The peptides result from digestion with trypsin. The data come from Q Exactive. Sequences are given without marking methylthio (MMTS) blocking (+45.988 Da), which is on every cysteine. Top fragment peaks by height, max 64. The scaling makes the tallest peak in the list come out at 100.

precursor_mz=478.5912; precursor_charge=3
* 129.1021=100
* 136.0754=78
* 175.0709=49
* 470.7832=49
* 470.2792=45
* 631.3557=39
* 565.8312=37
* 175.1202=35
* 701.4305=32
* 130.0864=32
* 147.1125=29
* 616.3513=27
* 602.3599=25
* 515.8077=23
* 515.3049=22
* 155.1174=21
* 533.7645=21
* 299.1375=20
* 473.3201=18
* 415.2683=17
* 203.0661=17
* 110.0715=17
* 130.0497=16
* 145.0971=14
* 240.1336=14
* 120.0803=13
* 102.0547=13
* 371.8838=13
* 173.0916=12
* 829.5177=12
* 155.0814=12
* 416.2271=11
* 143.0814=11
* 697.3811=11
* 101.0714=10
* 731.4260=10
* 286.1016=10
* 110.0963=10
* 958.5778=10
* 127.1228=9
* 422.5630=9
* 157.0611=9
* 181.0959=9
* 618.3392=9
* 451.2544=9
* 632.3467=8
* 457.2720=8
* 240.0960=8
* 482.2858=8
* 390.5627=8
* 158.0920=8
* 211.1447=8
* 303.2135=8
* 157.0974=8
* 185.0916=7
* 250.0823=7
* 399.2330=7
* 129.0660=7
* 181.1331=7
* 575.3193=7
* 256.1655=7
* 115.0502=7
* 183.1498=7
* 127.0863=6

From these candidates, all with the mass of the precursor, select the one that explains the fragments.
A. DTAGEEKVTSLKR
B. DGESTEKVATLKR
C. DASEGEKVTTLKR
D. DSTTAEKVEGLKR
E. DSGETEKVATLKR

Result: D, DSTTAEKVEGLKR. Match counts for b and y ions: 2 for A, 3 for B, 2 for C, 12 for D and 4 for E.

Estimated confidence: almost certain
Assignments: a2+ (175.0709) | y8-H2O++ (470.7832) | y10++ (565.8312) | y1+ (175.1202) | y6+ (701.4305) | y11++ (616.3513) | y5+ (602.3599) | y9++ 13C (515.8077) | y9++ (515.3049) | y4+ (473.3201) | y7++ (415.2683) | b2+ (203.0661) | Imm-E (102.0547) | y7+ (829.5177) | b3-H2O+ (286.1016) | y8+ (958.5778) | y1-NH3+ (158.0920) | y2+ (303.2135)